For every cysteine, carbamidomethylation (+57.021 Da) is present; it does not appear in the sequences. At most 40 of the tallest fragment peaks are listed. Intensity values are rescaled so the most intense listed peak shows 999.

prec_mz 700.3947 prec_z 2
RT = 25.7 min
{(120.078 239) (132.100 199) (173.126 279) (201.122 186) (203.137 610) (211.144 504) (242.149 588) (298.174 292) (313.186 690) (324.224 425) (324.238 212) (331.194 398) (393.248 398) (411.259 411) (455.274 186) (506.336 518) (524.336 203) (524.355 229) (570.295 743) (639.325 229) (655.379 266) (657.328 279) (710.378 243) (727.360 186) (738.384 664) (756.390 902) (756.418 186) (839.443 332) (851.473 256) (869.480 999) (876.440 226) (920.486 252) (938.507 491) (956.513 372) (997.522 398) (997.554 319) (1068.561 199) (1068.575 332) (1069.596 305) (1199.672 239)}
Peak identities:
int PLLMD	570.30
y3-H2O	313.19
y2	203.14
b5-H2O	506.34
b9-H2O	938.51
int LPL	324.22
b4	411.26
y3	331.19
b4-H2O	393.25
b9	956.51
b8-H2O	839.44
b10	1069.60
b3	298.17
a2	173.13
b6	655.38
y11	1199.67
y8	876.44
b5	524.34
y1	132.10
b2	201.12
Rank 1: SLPLLMDSVIQAL - 99%
Monoisotopic mass: 1398.7792 Da | Precursor error: -3.1 ppm | Explained intensity: 51% | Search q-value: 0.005 | Taxon: Homo sapiens | Observed mass: 1398.775 Da

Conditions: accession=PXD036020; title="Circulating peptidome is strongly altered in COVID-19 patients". Derived from Homo sapiens. Untargeted peptidomics of human citrate plasma to examine how circulating peptides change with SARS-CoV-2 infection and COVID-19 severity. Plasma from severe and mildly symptomatic hospitalised COVID-19 patients was compared with SARS-CoV-2 negative controls. Experimental condition: material: citrate plasma; extract: peptides (anion exchange enrichment, C18 SPE); clinical group: SARS-CoV-2 negative control. Prep note: protease digestion skipped. The spectra were recorded on Q Exactive Plus.